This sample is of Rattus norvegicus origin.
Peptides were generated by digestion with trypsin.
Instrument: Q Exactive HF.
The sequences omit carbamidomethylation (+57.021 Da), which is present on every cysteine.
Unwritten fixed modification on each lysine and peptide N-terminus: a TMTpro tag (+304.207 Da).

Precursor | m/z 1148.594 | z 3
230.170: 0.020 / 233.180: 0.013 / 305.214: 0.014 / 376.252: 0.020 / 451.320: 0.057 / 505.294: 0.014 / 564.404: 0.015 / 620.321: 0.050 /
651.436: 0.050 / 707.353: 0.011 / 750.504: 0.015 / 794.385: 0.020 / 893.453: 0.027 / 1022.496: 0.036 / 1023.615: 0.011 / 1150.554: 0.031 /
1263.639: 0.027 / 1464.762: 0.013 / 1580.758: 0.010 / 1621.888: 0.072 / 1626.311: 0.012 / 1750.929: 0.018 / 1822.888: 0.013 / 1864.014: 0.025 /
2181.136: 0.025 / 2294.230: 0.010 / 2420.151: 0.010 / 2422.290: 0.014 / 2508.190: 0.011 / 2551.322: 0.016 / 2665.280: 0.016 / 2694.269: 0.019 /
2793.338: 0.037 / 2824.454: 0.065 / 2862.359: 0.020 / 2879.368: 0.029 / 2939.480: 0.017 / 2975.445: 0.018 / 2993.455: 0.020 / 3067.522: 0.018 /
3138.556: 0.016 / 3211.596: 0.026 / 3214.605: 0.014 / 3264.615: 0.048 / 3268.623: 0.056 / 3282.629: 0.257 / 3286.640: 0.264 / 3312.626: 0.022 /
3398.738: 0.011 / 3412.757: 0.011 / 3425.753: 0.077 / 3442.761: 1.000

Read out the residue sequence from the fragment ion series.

The 3+ precursor at m/z 1148.594 corresponds to a neutral mass of 3442.760 Da.

y ladder, read from the C-terminal end, beginning with water plus a proton (19.018):
y1 451.320: +432.302 = K(+304.21)
y2 564.404: +113.084 = L/I
y3 651.436: +87.032 = S
y4 750.504: +99.068 = V
y6 1023.615: +273.111 = a gap consistent with C(+57.02) + L/I, or S + W
y 1621.888: +598.273 = a gap, not read here
y 1750.929: +129.041 = E
y 1864.014: +113.085 = L/I
y 2181.136: +317.122 = a gap consistent with M + W
y 2294.230: +113.094 = L/I
y 2422.290: +128.060 = Q
y 2551.322: +129.032 = E
y 2824.454: +273.132 = a gap consistent with C(+57.02) + L/I
y 2939.480: +115.026 = D
What is left from the last y ion to MH+: 504.29 = a gap consistent with A + E, after taking off the terminal +304.21

With a proton (1.007) as the starting point, the b ladder from the N-terminus reads:
b1 376.252: +375.245 = A with the terminal +304.21
b2 505.294: +129.042 = E
b3 620.321: +115.027 = D
b4 707.353: +87.032 = S
b5 794.385: +87.032 = S
b6 893.453: +99.068 = V
b7 1022.496: +129.043 = E
b8 1150.554: +128.058 = Q
b9 1263.639: +113.085 = L/I
b 1580.758: +317.119 = a gap consistent with M + W
b 1822.888: +242.130 = a gap consistent with E + L/I
b 2508.190: +685.302 = a gap, not read here
b 2694.269: +186.079 = W
b 2793.338: +99.069 = V
b 2993.455: +200.117 = a gap consistent with L/I + S, or T + V
Subtracting water and the last b ion from MH+: 432.30 = K(+304.21)

Joining the ladders at b 2508.190 and y 1023.615: 87.03 = S

These steps get as far as AEDSSVEQL<317.119>LE<598.273>SWVSLK, leaving the gaps open. Each L may be isoleucine.

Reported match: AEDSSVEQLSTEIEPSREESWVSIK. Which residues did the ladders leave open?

STE weighs 317.122, for the gap of 317.119.
PSREE weighs 598.271, for the gap of 598.273.
The peptide's calculated mass is 3442.760 Da.

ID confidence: almost certain, 99%
Fragment annotation: 305.21 = whole tag; 376.25 = b1; 451.32 = y1; 505.29 = b2; 564.40 = y2; 620.32 = b3; 651.44 = y3; 707.35 = b4; 750.50 = y4; 794.39 = b5; 893.45 = b6; 1022.50 = b7; 1023.62 = y6; 1150.55 = b8; 1263.64 = b9; 1580.76 = b12; 1621.89 = y11; 1750.93 = y12; 1822.89 = b14; 1864.01 = y13; 2181.14 = y16; 2294.23 = y17; 2422.29 = y18; 2508.19 = b20; 2551.32 = y19; 2694.27 = b21; 2793.34 = b22; 2824.45 = y22; 2862.36 = b23-H2O; 2939.48 = y23; 2975.45 = b24-H2O; 2993.46 = b24